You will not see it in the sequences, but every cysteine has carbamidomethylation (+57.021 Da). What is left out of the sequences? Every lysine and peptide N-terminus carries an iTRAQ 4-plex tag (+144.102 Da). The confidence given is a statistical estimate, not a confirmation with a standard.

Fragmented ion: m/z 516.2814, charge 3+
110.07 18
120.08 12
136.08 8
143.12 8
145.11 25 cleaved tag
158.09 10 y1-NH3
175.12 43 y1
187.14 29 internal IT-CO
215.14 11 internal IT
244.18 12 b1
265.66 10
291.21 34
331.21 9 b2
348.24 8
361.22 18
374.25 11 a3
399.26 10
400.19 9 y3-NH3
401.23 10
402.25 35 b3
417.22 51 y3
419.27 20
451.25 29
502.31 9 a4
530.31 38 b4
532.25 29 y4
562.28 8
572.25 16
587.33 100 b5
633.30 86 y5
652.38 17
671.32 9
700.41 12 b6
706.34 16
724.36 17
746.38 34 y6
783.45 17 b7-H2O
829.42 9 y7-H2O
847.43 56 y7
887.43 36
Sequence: VSAQGITLTDNQR (0.99)
PTMs: only the fixed ones
Calculated mass: 1545.8233 Da
Backbone bonds with an ion: 11 of 12
Neutral mass: 1545.822 Da

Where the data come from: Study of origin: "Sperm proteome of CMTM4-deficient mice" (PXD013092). Material from Mus musculus was analysed. Experimental condition: material: sperm; itraq mix: Cmtm4 knockout and wild type. The protease here was trypsin. These spectra were measured on Q Exactive.